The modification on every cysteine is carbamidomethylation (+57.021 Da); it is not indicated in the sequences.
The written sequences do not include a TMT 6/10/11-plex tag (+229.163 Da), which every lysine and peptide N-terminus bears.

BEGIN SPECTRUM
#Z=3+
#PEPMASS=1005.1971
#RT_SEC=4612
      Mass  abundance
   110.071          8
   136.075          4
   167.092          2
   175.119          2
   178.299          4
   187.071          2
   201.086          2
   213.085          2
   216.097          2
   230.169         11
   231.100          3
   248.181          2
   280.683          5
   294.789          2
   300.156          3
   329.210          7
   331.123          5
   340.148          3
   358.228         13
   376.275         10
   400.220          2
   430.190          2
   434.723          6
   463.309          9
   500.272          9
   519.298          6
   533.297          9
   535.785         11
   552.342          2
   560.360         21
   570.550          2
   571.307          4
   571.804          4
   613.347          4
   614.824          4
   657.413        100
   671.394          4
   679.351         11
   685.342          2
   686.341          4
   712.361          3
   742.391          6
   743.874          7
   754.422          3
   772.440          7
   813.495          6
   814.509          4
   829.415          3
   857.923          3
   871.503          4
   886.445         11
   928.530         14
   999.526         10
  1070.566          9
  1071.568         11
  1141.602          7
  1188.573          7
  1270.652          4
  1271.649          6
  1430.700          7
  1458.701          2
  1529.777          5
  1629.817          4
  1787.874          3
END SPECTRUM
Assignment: QPSAESGLAAETSAVSQDLEGVPPSK (firm, 99%)
Modifications: only the fixed ones | Intensity explained: 60% | Protein match: B-cell CLL/lymphoma 7 protein family member A (Bcl7a, Q9CXE2) | Protein's organism: Mus musculus | Residues the ladder does not order: P2-A4, T12-A14, V15-E20, G21-V22
Peak labels:
- internal EG, 187.071
- internal AE, 201.086
- internal SQ, 216.097
- tag ion, 230.169
- y3++, 280.683
- internal LEG, 300.156
- y4++, 329.210
- internal SQD, 331.123
- b1, 358.228
- y1, 376.275
- internal VSQD, 430.190
- y2, 463.309
- y3, 560.360
- b4, 613.347
- y4, 657.413
- b5, 742.391
- y6, 813.495
- b6, 829.415
- b7, 886.445
- b8, 999.526
- b9, 1070.566
- b9 13C, 1071.568
- b10, 1141.602
- b11, 1270.652
- y24-NH3++, 1271.649
- b14, 1529.777
Another precursor seems to contribute: AAGLETVGHYEEVELTESSVNLGPER, charge 3, m/z 1005.84; its peaks: y1 175.119, b5 671.394, b6 772.440, b7 871.503, b8 928.530

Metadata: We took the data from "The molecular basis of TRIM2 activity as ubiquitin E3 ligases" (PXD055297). The study's record names Homo sapiens and Mus musculus. The sample: method: TMT isobaric labelling, high pH reversed-phase fractionation, nanoLC-MS/MS DDA; fraction: fraction 7. The sample was digested using trypsin. MS2 fragmentation method: HCD.